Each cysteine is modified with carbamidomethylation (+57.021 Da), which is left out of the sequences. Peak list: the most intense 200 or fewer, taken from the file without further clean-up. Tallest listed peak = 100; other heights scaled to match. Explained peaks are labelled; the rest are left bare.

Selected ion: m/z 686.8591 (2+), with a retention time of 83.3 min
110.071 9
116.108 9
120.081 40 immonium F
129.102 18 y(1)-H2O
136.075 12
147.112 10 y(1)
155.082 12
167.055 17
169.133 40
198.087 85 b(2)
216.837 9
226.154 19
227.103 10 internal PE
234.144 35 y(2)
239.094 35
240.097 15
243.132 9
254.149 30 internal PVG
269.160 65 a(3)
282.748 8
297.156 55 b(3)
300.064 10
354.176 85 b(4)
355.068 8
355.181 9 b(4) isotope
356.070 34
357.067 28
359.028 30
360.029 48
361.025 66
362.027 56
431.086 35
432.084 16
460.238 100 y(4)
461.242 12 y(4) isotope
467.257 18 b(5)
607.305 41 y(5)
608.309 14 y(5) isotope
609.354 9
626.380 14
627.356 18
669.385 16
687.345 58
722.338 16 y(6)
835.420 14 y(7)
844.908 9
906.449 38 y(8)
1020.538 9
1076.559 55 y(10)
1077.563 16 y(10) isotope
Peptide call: [Carbamyl]-GPVGLAIDFPESK (0.99)
Elemental formula: C62H97N15O20
Theoretical neutral mass: 1371.7034 Da
Precursor mass error: +0.2 ppm
Intensity explained: 54%
Bond coverage: 10 of 12
Species: Homo sapiens
Precursor neutral mass: 1371.704 Da
Order taken from the database: G1-P2, P10-E11

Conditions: Sample source (organism): Homo sapiens. Experimental condition: material: liver tissue; method: LC-MS/MS, Q Exactive HF. Protein digestion was performed with trypsin. Peptides were fragmented with HCD.